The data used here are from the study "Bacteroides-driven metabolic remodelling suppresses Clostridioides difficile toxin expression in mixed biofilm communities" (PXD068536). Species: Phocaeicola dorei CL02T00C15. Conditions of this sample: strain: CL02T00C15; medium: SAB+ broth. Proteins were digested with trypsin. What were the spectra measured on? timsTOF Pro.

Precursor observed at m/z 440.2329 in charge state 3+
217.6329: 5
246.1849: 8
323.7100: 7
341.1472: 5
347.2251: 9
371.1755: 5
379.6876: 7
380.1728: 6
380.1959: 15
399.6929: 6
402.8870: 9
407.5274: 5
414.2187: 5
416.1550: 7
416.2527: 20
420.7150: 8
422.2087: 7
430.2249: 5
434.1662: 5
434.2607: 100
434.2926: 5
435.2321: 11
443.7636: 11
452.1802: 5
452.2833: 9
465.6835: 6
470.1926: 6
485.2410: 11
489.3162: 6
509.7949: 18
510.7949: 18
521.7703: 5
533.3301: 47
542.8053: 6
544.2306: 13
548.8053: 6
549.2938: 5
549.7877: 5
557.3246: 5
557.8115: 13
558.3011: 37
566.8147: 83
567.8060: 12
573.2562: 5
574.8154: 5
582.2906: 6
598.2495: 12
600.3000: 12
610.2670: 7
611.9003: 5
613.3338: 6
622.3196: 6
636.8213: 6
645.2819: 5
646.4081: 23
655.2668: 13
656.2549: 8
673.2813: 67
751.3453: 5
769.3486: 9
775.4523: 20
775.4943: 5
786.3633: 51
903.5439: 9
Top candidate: GENDKELVSTVK (very strong)
Calculated monoisotopic mass: 1317.6776 Da; Share of listed intensity explained: 68%; Cleavages seen: 9 of 11; Observed mass: 1317.677 Da
What each peak is:
217.6329: 5 y4^2
246.1849: 8 y2
323.7100: 7 y6^2
341.1472: 5 n/a
347.2251: 9 y3
371.1755: 5 n/a
379.6876: 7 n/a
380.1728: 6 n/a
380.1959: 15 n/a
399.6929: 6 n/a
402.8870: 9 n/a
407.5274: 5 n/a
414.2187: 5 n/a
416.1550: 7 n/a
416.2527: 20 y4-H2O
420.7150: 8 n/a
422.2087: 7 n/a
430.2249: 5 n/a
434.1662: 5 n/a
434.2607: 100 y4
434.2926: 5 n/a
435.2321: 11 n/a
443.7636: 11 y8-NH3^2
452.1802: 5 n/a
452.2833: 9 y8^2
465.6835: 6 n/a
470.1926: 6 n/a
485.2410: 11 n/a
489.3162: 6 n/a
509.7949: 18 y9^2
510.7949: 18 n/a
521.7703: 5 n/a
533.3301: 47 y5
542.8053: 6 n/a
544.2306: 13 b5
548.8053: 6 n/a
549.2938: 5 n/a
549.7877: 5 n/a
557.3246: 5 n/a
557.8115: 13 y10-H2O^2
558.3011: 37 y10-NH3^2
566.8147: 83 y10^2
567.8060: 12 n/a
573.2562: 5 n/a
574.8154: 5 n/a
582.2906: 6 n/a
598.2495: 12 n/a
600.3000: 12 n/a
610.2670: 7 n/a
611.9003: 5 n/a
613.3338: 6 n/a
622.3196: 6 y11-H2O^2
636.8213: 6 n/a
645.2819: 5 a6
646.4081: 23 y6
655.2668: 13 b6-H2O
656.2549: 8 b6-NH3
673.2813: 67 b6
751.3453: 5 n/a
769.3486: 9 b7-NH3
775.4523: 20 y7
775.4943: 5 n/a
786.3633: 51 b7
903.5439: 9 y8